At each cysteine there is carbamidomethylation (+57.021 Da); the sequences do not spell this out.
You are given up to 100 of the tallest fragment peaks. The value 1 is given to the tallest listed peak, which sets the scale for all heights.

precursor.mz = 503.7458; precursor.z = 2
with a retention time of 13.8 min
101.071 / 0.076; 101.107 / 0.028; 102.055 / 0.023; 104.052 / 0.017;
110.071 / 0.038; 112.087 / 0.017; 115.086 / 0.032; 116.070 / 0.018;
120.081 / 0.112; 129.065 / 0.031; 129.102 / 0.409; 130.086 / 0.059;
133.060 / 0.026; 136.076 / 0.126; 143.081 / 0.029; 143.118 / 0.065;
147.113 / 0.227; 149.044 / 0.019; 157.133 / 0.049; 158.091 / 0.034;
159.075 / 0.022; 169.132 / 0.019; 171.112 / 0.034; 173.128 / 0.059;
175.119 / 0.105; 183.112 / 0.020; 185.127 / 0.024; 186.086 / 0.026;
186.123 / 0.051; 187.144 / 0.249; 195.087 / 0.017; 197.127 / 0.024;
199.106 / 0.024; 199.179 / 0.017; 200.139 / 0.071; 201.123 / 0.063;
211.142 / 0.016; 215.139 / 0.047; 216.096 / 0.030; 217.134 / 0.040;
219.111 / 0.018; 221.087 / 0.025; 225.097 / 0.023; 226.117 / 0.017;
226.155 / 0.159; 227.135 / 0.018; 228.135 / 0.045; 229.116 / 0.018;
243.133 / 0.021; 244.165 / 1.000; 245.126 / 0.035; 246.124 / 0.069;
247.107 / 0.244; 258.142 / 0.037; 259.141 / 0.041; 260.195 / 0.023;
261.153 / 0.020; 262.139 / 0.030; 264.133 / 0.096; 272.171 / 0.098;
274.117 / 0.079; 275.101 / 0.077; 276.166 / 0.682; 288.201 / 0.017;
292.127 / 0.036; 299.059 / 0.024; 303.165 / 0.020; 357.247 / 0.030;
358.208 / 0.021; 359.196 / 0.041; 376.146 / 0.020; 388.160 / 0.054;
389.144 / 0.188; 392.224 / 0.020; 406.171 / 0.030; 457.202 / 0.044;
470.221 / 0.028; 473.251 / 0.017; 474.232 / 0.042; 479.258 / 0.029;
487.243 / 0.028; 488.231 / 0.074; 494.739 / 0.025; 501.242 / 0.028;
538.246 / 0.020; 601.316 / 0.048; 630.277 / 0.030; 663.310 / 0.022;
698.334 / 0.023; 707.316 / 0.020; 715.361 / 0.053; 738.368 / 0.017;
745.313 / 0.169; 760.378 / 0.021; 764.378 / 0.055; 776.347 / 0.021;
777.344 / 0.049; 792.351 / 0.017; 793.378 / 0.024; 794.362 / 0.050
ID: QYNIEDPK
Assignment confidence: 99%
Modified residues: none; Elemental formula: C44H67N11O16; Intensity explained: 48%; Cleavages seen: 6 of 7; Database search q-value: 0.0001; Observed mass: 1005.477 Da
Annotation: y1 147.11, y2 244.17, y3 359.20, y4 488.23, y5 601.32, y6 715.36, b2 292.13, b3 406.17, y1-H2O 129.10, y1-NH3 130.09, y2-H2O 226.16, y2-NH3 227.14, y4-H2O 470.22, y6-NH3 698.33, b2-H2O 274.12, b2-NH3 275.10, b3-H2O 388.16, b3-NH3 389.14, b4-H2O 501.24, b5-H2O 630.28, b6-H2O 745.31, a1 101.07, a2 264.13, precursor-H2O++ 494.74, imm K 101.11, imm E 102.06, imm Y 136.08

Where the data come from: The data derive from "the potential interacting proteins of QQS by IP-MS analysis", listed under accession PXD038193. The sample under study is from Arabidopsis thaliana. Conditions of this sample: material: anthers; time: flower stage 12-15; genotype: QQS overexpression (35S:QQS-Flag); extract: anti-FLAG immunoprecipitation. Digestion of the proteins employed trypsin. Acquired on LTQ with HCD.